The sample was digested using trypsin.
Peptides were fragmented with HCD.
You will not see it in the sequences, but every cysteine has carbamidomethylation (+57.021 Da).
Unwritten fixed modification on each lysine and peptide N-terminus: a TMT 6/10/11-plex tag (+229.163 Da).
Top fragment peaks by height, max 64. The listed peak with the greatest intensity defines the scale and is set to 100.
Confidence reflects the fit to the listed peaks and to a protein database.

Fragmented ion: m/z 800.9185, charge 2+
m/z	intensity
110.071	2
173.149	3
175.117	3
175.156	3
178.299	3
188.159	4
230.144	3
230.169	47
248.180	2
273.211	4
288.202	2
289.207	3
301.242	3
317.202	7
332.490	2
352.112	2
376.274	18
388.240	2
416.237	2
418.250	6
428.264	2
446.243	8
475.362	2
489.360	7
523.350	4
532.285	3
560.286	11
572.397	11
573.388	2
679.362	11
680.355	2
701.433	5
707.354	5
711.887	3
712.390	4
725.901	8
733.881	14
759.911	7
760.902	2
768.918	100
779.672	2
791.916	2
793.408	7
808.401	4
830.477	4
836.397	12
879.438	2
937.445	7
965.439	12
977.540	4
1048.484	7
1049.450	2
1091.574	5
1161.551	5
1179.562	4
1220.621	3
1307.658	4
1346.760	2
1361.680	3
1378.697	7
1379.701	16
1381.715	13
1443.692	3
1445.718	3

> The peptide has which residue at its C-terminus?
It is lysine (K).

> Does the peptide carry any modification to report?
Yes, the peptide has oxidation on M7.

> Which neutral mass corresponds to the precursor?
1599.822 Da [(m/z − 1.00728) × 2].

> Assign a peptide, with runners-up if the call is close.
SENFEEM[Oxidation]LK - firm, 99%

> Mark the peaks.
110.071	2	?
173.149	3	?
175.117	3	?
175.156	3	?
178.299	3	?
188.159	4	?
230.144	3	?
230.169	47	tag ion
248.180	2	?
273.211	4	?
288.202	2	?
289.207	3	a1
301.242	3	?
317.202	7	b1
332.490	2	?
352.112	2	?
376.274	18	y1
388.240	2	?
416.237	2	?
418.250	6	a2
428.264	2	?
446.243	8	b2
475.362	2	?
489.360	7	y2
523.350	4	?
532.285	3	?
560.286	11	b3
572.397	11	y3-CH4SO
573.388	2	?
679.362	11	a4
680.355	2	?
701.433	5	y4-CH4SO
707.354	5	b4
711.887	3	?
712.390	4	?
725.901	8	?
733.881	14	?
759.911	7	?
760.902	2	?
768.918	100	precursor-CH4SO^2
779.672	2	?
791.916	2	precursor-H2O^2
793.408	7	?
808.401	4	a5
830.477	4	y5-CH4SO
836.397	12	b5
879.438	2	?
937.445	7	a6
965.439	12	b6
977.540	4	?
1048.484	7	?
1049.450	2	?
1091.574	5	?
1161.551	5	?
1179.562	4	?
1220.621	3	?
1307.658	4	?
1346.760	2	?
1361.680	3	?
1378.697	7	?
1379.701	16	?
1381.715	13	?
1443.692	3	?
1445.718	3	?

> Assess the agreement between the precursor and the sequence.
The calculated m/z is 800.9183, so the error is +0.3 ppm.

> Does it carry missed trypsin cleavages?
Zero missed sites.